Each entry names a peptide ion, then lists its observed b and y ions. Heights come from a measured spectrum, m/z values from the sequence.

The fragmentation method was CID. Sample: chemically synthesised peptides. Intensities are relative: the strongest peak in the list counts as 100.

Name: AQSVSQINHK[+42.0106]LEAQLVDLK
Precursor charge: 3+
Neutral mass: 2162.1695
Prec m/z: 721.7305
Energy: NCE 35
260.197	3 y2
287.135	1 b3
375.224	6 y3
474.292	5 y4
568.296	1 b10^2
587.376	4 y5
599.856	2 y10^2
601.294	1 b6
624.838	6 b11^2
668.385	2 y11^2
689.360	8 b12^2
715.435	1 y6
781.949	4 y13^2
786.472	7 y7
788.908	7 b14^2
845.450	11 b15^2
889.494	25 y15^2
894.984	13 b16^2
915.515	9 y8
939.028	23 y16^2
952.497	7 b17^2
982.544	100 y17^2
1009.039	5 b18^2
1028.599	2 y9
//

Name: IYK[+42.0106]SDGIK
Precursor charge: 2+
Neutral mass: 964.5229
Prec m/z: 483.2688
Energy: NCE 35
147.113	2 y1
260.197	3 y2
277.155	21 b2
317.218	8 y3
345.195	4 y6^2
353.674	1 b6^2
410.216	1 b7^2
426.727	31 y7^2
432.245	8 y4
447.260	27 b3
519.277	37 y5
534.292	3 b4
649.319	4 b5
689.383	100 y6
706.341	2 b6
819.425	5 b7
852.446	16 y7
//

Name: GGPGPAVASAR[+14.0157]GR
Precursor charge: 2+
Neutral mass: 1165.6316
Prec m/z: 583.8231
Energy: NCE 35
175.119	4 y1
212.103	3 b3
232.140	7 y2
269.124	11 b4
366.177	7 b5
401.238	4 y8^2
402.257	3 y3
437.214	14 b6
449.764	40 y9^2
468.257	2 b11^2
473.294	8 y4
478.275	9 y10^2
496.767	11 b12^2
526.802	100 y11^2
536.283	21 b7
555.312	70 y12^2
560.326	27 y5
607.320	7 b8
631.363	26 y6
694.352	3 b9
730.432	12 y7
765.389	8 b10
801.469	7 y8
898.522	14 y9
935.506	5 b11
955.543	10 y10
992.527	10 b12
//

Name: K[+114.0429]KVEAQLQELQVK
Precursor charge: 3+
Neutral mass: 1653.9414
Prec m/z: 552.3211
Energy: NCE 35
244.166	2 y4^2
246.181	14 y2
300.179	2 b4^2
335.698	5 b5^2
371.240	10 b2
372.716	16 y6^2
374.240	22 y3
399.727	31 b6^2
429.258	38 y7^2
456.269	100 b7^2
470.309	5 b3
487.324	37 y4
493.287	6 y8^2
520.298	66 b8^2
528.806	9 y9^2
584.820	47 b9^2
593.327	3 y10^2
599.351	12 b4
616.366	70 y5
641.362	39 b10^2
642.862	6 y11^2
670.388	14 b5
705.391	52 b11^2
706.909	4 y12^2
744.425	82 y6
754.925	71 b12^2
798.447	31 b6
857.509	33 y7
911.531	11 b7
1039.589	1 b8
//

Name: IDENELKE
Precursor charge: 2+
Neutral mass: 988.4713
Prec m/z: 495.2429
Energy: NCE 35
148.060	22 y1
229.118	37 b2
259.645	2 y4^2
276.155	35 y2
316.666	1 y5^2
358.161	9 b3
381.187	39 y6^2
389.239	23 y3
421.716	25 b7^2
438.701	12 y7^2
472.204	33 b4
518.282	12 y4
601.246	22 b5
632.325	31 y5
714.330	46 b6
761.368	100 y6
842.425	57 b7
876.395	57 y7
//